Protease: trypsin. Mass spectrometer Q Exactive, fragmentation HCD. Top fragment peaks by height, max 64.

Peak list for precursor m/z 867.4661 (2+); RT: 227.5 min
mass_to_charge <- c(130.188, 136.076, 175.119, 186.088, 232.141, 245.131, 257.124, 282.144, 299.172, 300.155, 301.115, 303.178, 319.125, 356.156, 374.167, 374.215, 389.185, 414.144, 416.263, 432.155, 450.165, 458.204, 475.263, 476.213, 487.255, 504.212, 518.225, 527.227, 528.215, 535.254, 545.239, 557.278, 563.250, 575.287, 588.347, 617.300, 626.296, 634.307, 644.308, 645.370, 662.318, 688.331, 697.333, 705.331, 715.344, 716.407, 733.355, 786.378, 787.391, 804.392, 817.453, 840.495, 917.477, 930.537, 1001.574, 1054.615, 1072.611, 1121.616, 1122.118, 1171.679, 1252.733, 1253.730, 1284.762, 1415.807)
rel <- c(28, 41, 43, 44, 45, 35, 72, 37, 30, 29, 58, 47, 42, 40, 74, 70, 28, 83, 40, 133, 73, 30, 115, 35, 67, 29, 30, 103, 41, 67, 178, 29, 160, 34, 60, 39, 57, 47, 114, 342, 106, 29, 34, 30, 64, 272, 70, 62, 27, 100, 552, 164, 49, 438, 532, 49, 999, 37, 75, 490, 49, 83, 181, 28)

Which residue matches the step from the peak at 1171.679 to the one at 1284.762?
Difference 113.083, in line with leucine or isoleucine (L/I) (residue mass 113.084).

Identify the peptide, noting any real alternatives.
SSGSMLVAALTAGLTAAGR 99%

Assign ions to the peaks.
175.119 -> y1 | 232.141 -> y2 | 245.131 -> internal ML | 301.115 -> b4-H2O | 303.178 -> y3 | 319.125 -> b4 | 374.215 -> y4 | 389.185 -> internal GSML | 432.155 -> b5-H2O | 450.165 -> b5 | 475.263 -> y5 | 535.254 -> a6 | 545.239 -> b6-H2O | 563.250 -> b6 | 588.347 -> y6 | 644.308 -> b7-H2O | 645.370 -> y7 | 662.318 -> b7 | 715.344 -> b8-H2O | 716.407 -> y8 | 733.355 -> b8 | 786.378 -> b9-H2O | 804.392 -> b9 | 817.453 -> y9 | 917.477 -> b10 | 930.537 -> y10 | 1001.574 -> y11 | 1072.611 -> y12 | 1171.679 -> y13 | 1284.762 -> y14 | 1415.807 -> y15